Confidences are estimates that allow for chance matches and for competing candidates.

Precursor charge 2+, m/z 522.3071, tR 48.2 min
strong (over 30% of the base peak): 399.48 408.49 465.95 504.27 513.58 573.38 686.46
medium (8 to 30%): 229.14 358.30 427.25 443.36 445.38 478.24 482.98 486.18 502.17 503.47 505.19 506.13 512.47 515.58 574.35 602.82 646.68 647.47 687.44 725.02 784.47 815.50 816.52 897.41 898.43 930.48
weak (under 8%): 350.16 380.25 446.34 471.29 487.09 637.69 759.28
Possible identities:
1) LDEIKNALK - possible, 50%
2) LDELKNALK - possible, 50%
Labelled peaks (best match):
mz,ion
445.38,y4
573.38,y5
686.46,y6
815.50,y7
408.49,y7(2+)
930.48,y8
465.95,y8(2+)
229.14,b2
358.30,b3
471.29,b4
784.47,b7
897.41,b8
427.25,y4-18
399.48,y7-18(2+)
513.58,prec-18(2+)
446.34,y4 M+1
574.35,y5 M+1
687.44,y6 M+1
816.52,y7 M+1
898.43,b8 M+1

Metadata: Species sampled: Borreliella burgdorferi. Digestion of the proteins employed trypsin. Peptides were fragmented with CID and the spectra were recorded on LTQ Orbitrap Velos. Fragment tolerance: 0.5 m/z.